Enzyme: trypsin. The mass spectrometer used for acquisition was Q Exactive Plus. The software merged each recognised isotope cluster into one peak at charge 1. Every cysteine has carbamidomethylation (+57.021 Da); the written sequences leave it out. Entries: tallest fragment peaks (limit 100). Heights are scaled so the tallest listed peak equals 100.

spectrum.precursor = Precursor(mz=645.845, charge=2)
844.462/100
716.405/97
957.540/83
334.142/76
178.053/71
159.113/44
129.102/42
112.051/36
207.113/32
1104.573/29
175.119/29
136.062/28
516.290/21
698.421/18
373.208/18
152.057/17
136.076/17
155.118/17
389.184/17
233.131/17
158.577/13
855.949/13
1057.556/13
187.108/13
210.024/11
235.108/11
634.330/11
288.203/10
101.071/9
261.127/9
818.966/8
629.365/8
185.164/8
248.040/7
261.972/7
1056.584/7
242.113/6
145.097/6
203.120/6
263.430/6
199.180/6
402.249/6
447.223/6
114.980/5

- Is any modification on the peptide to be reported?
  Yes (oxidation on M3).

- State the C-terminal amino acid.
  R, that is, arginine.

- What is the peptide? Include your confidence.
  SVM[Oxidation]LQSLNNIR
Est. probability: 0.99
Runners-up: none found

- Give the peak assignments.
  844.46: y7
716.41: y6
957.54: y8
334.14: b3
159.11: a2
1104.57: y9
175.12: y1
516.29: y4
389.18: int(M[Oxidation]LQ)
233.13: int(M[Oxidation]L-CO)
187.11: b2
288.20: y2
101.07: immonium Q
261.13: int(M[Oxidation]L)
629.37: y5
402.25: y3
447.22: b4

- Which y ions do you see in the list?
  y1, y2, y3, y4, y5, y6, y7, y8 and y9.

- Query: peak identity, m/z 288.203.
  m/z 288.203, ion y2, the last 2 residues (IR), charge 1+.

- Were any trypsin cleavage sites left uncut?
  Zero missed sites.